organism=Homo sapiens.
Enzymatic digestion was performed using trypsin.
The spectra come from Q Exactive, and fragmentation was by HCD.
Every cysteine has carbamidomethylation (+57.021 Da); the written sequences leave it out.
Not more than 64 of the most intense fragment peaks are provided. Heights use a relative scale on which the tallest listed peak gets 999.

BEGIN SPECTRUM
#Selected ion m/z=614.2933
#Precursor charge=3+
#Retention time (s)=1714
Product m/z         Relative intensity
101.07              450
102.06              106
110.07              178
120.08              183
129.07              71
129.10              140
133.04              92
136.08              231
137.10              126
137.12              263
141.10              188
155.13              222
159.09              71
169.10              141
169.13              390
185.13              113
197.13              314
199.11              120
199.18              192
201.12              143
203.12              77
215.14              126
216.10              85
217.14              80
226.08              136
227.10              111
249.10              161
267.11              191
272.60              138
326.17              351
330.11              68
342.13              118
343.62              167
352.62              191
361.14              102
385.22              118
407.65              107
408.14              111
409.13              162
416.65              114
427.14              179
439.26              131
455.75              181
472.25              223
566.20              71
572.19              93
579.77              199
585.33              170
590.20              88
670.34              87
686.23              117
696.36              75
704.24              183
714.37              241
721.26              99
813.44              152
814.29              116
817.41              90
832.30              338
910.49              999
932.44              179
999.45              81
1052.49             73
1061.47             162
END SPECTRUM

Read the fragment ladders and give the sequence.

Precursor (3+) at m/z 614.2933: neutral mass 1839.858 Da.

Starting from water plus a proton (19.018), the y series reads from the C-terminus:
y1 155.13: +136.11 = K(+8.01)
y3 385.22: +230.09 = possibly E + T, or M + V (order not shown)
y4 472.25: +87.03 = S
y5 585.33: +113.08 = L/I
y6 714.37: +129.04 = E
y7 813.44: +99.07 = V
y8 910.49: +97.05 = P
Last y -> MH+ (whole peptide): 930.38 = an unassigned stretch

b ladder as read from the N-terminus, with a proton (1.007) as the base:
b2 267.11: +266.10 = possibly E + H (order not shown)
b3 427.14: +160.03 = C(+57.02)
b4 590.20: +163.06 = Y
b5 704.24: +114.04 = N
b6 832.30: +128.06 = Q

Joining the ladders at b 832.30 and y 910.49: 99.08 = V

Sequence with mass gaps: (266.10 Da)CYNQVPVELS(230.09 Da)K(+8). L = Leu or Ile.

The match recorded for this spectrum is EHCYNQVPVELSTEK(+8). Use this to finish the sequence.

The gap of 266.10 is EH, calculated 266.102.
The gap of 230.09 is TE, calculated 230.090.
Its calculated mass is 1839.855 Da, and the precursor gives 1839.858.

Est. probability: 99%
Fragment matches: 910.49: y(8)+, 101.07: Q immonium, 169.13: internal VP-CO, 326.17: internal PVE, 832.30: b(6)+, 197.13: internal VP, 137.12: y(1)-H2O+, 714.37: y(6)+, 136.08: Y immonium, 472.25: y(4)+, 155.13: y(1)+, 352.62: b(5)++, 267.11: b(2)+, 704.24: b(5)+, 455.75: y(8)++, 427.14: b(3)+, 110.07: H immonium, 585.33: y(5)+, 343.62: b(5)-H2O++, 409.13: b(3)-H2O+, 249.10: b(2)-H2O+, 813.44: y(7)+, 201.12: internal LS, 385.22: y(3)+, 686.23: b(5)-H2O+, 814.29: b(6)-H2O+, 416.65: b(6)++, 408.14: b(6)-NH3++, 407.65: b(6)-H2O++, 102.06: a(1)+, 572.19: b(4)-H2O+, 133.04: C(cam) immonium, 590.20: b(4)+, 696.36: y(6)-H2O+, 566.20: internal CYNQ